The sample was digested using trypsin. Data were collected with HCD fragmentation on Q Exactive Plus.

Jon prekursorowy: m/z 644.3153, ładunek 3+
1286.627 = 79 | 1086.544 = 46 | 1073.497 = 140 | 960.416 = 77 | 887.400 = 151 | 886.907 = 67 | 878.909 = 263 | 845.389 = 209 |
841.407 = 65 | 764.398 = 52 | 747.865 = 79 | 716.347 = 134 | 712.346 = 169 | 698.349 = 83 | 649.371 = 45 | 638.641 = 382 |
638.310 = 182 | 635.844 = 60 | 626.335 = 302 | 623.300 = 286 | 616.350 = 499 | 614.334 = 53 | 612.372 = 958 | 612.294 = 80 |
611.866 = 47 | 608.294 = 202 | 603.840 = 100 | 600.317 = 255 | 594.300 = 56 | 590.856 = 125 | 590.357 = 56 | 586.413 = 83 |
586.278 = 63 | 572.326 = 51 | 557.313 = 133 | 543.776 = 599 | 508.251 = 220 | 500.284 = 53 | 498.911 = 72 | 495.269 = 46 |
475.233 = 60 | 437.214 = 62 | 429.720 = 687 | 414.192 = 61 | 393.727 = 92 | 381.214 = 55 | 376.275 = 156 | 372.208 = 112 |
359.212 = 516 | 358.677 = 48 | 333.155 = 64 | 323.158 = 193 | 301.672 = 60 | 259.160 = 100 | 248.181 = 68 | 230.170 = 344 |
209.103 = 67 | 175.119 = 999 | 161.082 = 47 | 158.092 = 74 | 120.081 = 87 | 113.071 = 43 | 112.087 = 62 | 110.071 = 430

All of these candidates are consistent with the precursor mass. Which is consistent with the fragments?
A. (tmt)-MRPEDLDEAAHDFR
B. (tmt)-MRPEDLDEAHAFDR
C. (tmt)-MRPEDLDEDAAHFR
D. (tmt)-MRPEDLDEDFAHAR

B.

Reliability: high, 99%
Peak annotations: 110.071 is immonium H, 112.087 is immonium R-NH3, 120.081 is immonium F, 158.092 is y1-NH3, 175.119 is y1, 209.103 is AH internal, 230.170 is whole tag, 259.160 is b2++, 323.158 is y5++, 358.677 is y6++, 372.208 is b4++, 414.192 is y7-H2O++, 429.720 is b5++, 437.214 is y3, 500.284 is b2-NH3, 508.251 is y4, 543.776 is b7++, 608.294 is b8++, 638.310 is precursor-H2O+++, 638.641 is precursor-NH3+++, 712.346 is b10++, 716.347 is y6, 747.865 is b11++, 841.407 is b5-NH3, 845.389 is y7, 878.909 is b13++, 960.416 is y8, 1073.497 is y9, 1086.544 is b7, 1286.627 is b9